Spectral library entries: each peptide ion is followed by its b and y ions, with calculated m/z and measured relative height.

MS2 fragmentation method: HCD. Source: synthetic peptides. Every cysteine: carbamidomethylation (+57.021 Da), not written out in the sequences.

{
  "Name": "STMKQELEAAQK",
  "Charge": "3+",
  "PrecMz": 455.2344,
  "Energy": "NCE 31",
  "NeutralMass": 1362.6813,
  "data": [[147.113,26,"y1"],[189.087,37,"b2"],[209.126,2,"y4^2"],[275.171,22,"y2"],[288.644,2,"b5^2"],[320.127,1,"b3"],[346.208,35,"y3"],[353.165,7,"b6^2"],[409.707,1,"b7^2"],[417.246,87,"y4"],[448.222,6,"b4"],[474.229,1,"b8^2"],[522.788,29,"y9^2"],[546.288,100,"y5"],[576.281,18,"b5"],[588.308,32,"y10^2"],[638.832,7,"y11^2"],[659.372,30,"y6"],[705.324,60,"b6"],[788.415,18,"y7"],[818.408,9,"b7"],[916.473,29,"y8"],[947.450,1,"b8"],[1044.568,5,"y9"]]
}

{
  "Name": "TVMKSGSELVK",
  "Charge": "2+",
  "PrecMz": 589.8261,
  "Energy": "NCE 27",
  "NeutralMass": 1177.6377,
  "data": [[147.113,20,"y1"],[201.123,100,"b2"],[246.181,6,"y2"],[332.164,3,"b3"],[359.265,3,"y3"],[424.248,6,"y8^2"],[460.259,2,"b4"],[467.239,2,"b9^2"],[489.768,45,"y9^2"],[539.302,6,"y10^2"],[547.291,3,"b5"],[632.361,8,"y6"],[719.393,32,"y7"],[820.387,5,"b8"],[847.488,19,"y8"],[933.471,6,"b9"],[1032.539,6,"b10"]]
}

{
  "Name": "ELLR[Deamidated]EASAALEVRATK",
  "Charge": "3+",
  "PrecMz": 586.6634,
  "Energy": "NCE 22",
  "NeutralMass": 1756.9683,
  "data": [[243.134,12,"b2"],[356.218,3,"b3"],[444.269,2,"y8^2"],[479.788,4,"y9^2"],[513.303,2,"b4"],[523.304,14,"y10^2"],[558.822,48,"y11^2"],[623.344,100,"y12^2"],[701.886,32,"y13^2"],[758.428,29,"y14^2"]]
}

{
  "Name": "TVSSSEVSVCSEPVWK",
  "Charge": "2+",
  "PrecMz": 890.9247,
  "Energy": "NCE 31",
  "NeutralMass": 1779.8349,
  "data": [[147.113,7,"y1"],[201.123,38,"b2"],[288.155,13,"b3"],[333.192,30,"y2"],[375.187,3,"b4"],[462.219,5,"b5"],[529.313,100,"y4"],[591.262,9,"b6"],[658.356,8,"y5"],[690.330,2,"b7"],[745.388,18,"y6"],[840.401,2,"y15^2"],[905.419,60,"y7"],[1004.487,26,"y8"],[1091.519,95,"y9"],[1190.587,45,"y10"],[1319.630,13,"y11"],[1406.662,9,"y12"],[1493.694,5,"y13"],[1580.726,13,"y14"]]
}

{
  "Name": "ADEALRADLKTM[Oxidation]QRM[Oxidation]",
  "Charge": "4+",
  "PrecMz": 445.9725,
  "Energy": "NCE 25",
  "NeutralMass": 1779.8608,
  "data": [[166.053,3,"y1"],[187.071,20,"b2"],[316.114,3,"b3"],[322.154,1,"y2"],[349.652,3,"y5^2"],[413.699,2,"y6^2"],[427.885,4,"y10^3"],[450.213,1,"y3"],[465.580,13,"y11^3"],[470.241,28,"y7^2"],[489.259,30,"y12^3"],[532.273,98,"y13^3"],[563.273,2,"y9^2"],[570.615,100,"y14^3"],[597.248,2,"y4"],[656.336,7,"b6"],[698.296,4,"y5"]]
}

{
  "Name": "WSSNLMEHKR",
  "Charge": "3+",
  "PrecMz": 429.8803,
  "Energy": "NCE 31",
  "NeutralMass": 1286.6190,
  "data": [[175.119,55,"y1"],[220.640,19,"y3^2"],[274.119,4,"b2"],[303.214,27,"y2"],[350.682,15,"y5^2"],[407.224,16,"y6^2"],[440.273,55,"y3"],[464.245,25,"y7^2"],[507.761,32,"y8^2"],[551.277,63,"y9^2"],[569.315,89,"y4"],[588.278,2,"b5"],[700.356,100,"y5"],[813.440,26,"y6"],[927.483,15,"y7"]]
}

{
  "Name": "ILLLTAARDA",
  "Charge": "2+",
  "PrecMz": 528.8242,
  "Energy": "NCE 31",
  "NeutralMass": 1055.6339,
  "data": [[205.082,1,"y2"],[227.175,100,"b2"],[302.656,1,"y6^2"],[340.259,36,"b3"],[361.183,3,"y3"],[415.740,1,"y8^2"],[432.220,11,"y4"],[453.344,2,"b4"],[503.257,25,"y5"],[604.305,85,"y6"],[717.389,63,"y7"],[830.473,84,"y8"],[943.557,11,"y9"]]
}

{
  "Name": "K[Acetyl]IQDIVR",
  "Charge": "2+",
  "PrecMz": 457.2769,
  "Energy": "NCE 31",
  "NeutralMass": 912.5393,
  "data": [[175.119,12,"y1"],[274.187,6,"y2"],[284.197,11,"b2"],[387.271,15,"y3"],[412.255,1,"b3"],[502.298,19,"y4"],[527.282,1,"b4"],[630.357,100,"y5"],[743.441,28,"y6"]]
}

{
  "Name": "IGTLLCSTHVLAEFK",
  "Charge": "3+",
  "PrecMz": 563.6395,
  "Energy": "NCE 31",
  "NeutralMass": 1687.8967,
  "data": [[147.113,21,"y1"],[171.113,27,"b2"],[272.160,22,"b3"],[294.181,47,"y2"],[385.245,8,"b4"],[422.240,4,"y7^2"],[423.224,9,"y3"],[494.261,14,"y4"],[516.280,9,"y9^2"],[596.295,70,"y10^2"],[607.345,27,"y5"],[652.837,100,"y11^2"],[706.413,16,"y6"],[709.379,41,"y12^2"],[759.903,32,"y13^2"],[788.414,95,"y14^2"],[843.472,13,"y7"],[944.520,11,"y8"],[1031.552,31,"y9"],[1082.566,3,"b10"],[1191.583,37,"y10"],[1304.667,9,"y11"]]
}

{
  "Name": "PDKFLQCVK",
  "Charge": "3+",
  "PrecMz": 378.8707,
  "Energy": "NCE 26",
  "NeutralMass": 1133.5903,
  "data": [[147.113,33,"y1"],[213.087,9,"b2"],[244.629,2,"b4^2"],[246.181,11,"y2"],[267.639,1,"y4^2"],[301.171,5,"b5^2"],[341.182,11,"b3"],[365.200,2,"b6^2"],[406.212,48,"y3"],[445.215,6,"b7^2"],[461.763,26,"y7^2"],[488.250,19,"b4"],[519.276,100,"y8^2"],[534.270,50,"y4"],[601.334,5,"b5"],[647.354,50,"y5"],[729.393,5,"b6"],[794.423,77,"y6"],[889.424,5,"b7"]]
}

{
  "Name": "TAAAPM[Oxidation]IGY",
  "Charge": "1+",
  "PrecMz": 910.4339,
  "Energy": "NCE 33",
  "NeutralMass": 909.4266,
  "data": [[173.092,7,"b2"],[182.081,3,"y1"],[239.103,2,"y2"],[244.129,23,"b3"],[315.166,8,"b4"],[352.187,5,"y3"],[412.219,3,"b5"],[499.222,8,"y4"],[559.254,8,"b6"],[596.275,100,"y5"],[667.312,7,"y6"],[672.339,4,"b7"],[729.360,2,"b8"]]
}